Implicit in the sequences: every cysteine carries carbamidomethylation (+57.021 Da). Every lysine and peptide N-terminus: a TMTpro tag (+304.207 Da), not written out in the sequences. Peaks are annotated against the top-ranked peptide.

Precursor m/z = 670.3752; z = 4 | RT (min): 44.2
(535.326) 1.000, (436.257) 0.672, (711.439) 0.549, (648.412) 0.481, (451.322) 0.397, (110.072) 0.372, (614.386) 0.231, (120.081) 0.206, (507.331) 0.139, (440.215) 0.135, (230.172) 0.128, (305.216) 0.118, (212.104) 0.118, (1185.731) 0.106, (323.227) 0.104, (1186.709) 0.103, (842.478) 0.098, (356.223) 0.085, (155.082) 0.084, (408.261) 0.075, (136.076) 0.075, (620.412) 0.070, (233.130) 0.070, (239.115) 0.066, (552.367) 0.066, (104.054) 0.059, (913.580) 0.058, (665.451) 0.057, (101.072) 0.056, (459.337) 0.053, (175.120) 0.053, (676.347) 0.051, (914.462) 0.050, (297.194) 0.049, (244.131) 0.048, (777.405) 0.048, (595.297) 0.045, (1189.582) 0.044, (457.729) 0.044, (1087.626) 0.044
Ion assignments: y1 at 451.322; y2 at 614.386; y3 at 711.439; y3++ at 356.223; y4 at 842.478; b1 at 436.257; b2 at 535.326; b3 at 648.412; b8 at 1087.626; a1 at 408.261; a2 at 507.331; a3 at 620.412; int PG at 155.082; int PGG at 212.104; int HT at 239.115; int PGGID at 440.215; Imm-Q at 101.072; Imm-M at 104.054; Imm-H at 110.072; Imm-F at 120.081; Imm-Y at 136.076; cleaved tag at 305.216
Leading candidate: MVIPGGIDVHTHFQMPYK
Assignment confidence: 0.90
Modified residues: only the fixed ones; Calculated monoisotopic mass: 2677.4370 Da; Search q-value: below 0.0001; Protein match: Dihydropyrimidinase-related protein 3 (Dpysl3, Q62188); Position in protein: 64-81; Neutral mass: 2677.472 Da; Order not shown by the fragments: P4-D8, V9-Q14

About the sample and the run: The sample analysed here came from Mus musculus. The protein sample was treated with trypsin for digestion. Mass spectrometer: Orbitrap Fusion Lumos.